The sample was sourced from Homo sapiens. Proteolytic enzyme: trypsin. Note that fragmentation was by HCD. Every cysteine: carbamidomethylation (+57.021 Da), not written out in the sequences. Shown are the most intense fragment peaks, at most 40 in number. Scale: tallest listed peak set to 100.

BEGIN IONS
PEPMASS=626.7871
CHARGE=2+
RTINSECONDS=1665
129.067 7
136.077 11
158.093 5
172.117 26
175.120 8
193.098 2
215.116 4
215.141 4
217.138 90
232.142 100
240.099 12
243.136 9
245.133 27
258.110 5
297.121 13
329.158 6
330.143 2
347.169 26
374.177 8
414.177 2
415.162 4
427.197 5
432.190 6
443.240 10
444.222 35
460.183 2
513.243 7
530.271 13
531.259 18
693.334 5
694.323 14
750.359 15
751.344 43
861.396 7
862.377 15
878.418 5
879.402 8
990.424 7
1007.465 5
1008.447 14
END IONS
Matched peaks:
175.120: y1
232.142: y2
347.169: y3
444.222: y4
531.259: y5
694.323: y6
751.344: y7
879.402: y8
1008.447: y9
245.133: b2
374.177: b3
158.093: y1-17
215.116: y2-17
329.158: y3-18
330.143: y3-17
427.197: y4-17
513.243: y5-18
861.396: y8-18
862.377: y8-17
990.424: y9-18
217.138: a2
215.141: LE-28 internal
240.099: EQ-18 internal
243.136: LE internal
258.110: EQ internal
136.077: immonium Y
Proposed sequence: MLEQGYSPN[Deamidated]GR
Certainty: 99%
Modifications: deamidation on N9
Theoretical neutral mass: 1251.5554 Da
Precursor error: +3.4 ppm
Intensity explained: 81%
From protein: Ankyrin repeat and SOCS box protein 7 (ASB7, Q9H672)
Position in protein: 33-43
Observed mass: 1251.560 Da